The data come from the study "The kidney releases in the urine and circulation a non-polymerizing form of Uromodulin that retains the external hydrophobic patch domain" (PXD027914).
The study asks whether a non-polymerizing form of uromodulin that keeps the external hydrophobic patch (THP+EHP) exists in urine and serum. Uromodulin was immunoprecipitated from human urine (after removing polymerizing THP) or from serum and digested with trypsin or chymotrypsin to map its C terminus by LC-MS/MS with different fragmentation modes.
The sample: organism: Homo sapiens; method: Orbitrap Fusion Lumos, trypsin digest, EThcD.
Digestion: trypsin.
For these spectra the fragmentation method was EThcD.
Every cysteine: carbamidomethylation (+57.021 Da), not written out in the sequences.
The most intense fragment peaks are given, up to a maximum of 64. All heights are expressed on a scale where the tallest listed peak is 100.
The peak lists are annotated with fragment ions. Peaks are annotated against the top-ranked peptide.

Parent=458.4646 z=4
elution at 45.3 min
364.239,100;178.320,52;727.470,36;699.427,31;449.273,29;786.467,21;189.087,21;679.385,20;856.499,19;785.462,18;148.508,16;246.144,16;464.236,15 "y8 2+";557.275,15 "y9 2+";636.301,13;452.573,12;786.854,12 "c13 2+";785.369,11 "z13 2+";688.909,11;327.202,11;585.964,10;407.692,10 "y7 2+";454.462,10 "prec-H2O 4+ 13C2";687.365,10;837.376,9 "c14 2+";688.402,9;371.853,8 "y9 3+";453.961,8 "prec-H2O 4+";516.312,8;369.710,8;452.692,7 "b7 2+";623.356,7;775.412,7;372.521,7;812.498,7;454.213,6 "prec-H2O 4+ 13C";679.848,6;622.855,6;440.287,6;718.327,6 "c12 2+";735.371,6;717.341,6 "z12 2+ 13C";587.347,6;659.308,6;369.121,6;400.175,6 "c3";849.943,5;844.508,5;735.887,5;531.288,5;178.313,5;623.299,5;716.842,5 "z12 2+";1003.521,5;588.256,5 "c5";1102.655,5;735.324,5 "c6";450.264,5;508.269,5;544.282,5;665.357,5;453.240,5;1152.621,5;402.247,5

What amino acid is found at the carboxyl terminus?
R = arginine.

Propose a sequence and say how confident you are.
  MNHSTFWLTANDHTR (99%)

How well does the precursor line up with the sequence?
The theoretical m/z is 458.4640, which gives an error of +1.4 ppm.

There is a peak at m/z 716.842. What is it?
The peak at m/z 716.842 is the ion z12 2+, which here means the last 12 residues (STFWLTANDHTR), charge 2+.